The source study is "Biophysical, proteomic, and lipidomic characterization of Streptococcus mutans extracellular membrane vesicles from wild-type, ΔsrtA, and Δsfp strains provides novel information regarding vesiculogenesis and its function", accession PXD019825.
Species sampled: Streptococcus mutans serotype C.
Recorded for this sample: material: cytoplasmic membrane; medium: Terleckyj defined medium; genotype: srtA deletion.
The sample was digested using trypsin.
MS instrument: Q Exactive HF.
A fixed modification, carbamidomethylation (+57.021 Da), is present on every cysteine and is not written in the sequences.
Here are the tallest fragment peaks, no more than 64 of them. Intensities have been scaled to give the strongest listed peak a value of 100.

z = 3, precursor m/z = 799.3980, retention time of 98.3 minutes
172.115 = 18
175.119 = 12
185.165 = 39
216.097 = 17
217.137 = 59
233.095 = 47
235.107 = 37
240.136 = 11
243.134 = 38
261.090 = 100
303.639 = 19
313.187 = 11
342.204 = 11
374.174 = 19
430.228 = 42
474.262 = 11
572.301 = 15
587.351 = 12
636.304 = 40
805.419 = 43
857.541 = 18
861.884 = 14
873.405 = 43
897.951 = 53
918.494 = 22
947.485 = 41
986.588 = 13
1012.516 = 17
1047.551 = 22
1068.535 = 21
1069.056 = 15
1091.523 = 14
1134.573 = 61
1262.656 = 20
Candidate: MELEVFAGQEKSELSMIEVAR, 0.99
Mass error: -1.7 ppm
Explained intensity: 53%
Bonds covered: 12 of 20
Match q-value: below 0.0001
From protein: Probable DNA-directed RNA polymerase subunit delta (rpoE, Q8DWG2)
Location: 1-21
Protein's organism: Streptococcus mutans
Precursor neutral mass: 2395.172 Da
Interpreted peaks: y1 = 175.12 | a2 = 233.10 | internal-EL = 243.13 | b2 = 261.09 | b3 = 374.17 | y4 = 474.26 | y5 = 587.35 | y7 = 805.42 | y16^2 = 897.95 | y8 = 918.49 | y17^2 = 947.49 | y9 = 1047.55 | y19^2 = 1068.54 | y10 = 1134.57 | y11 = 1262.66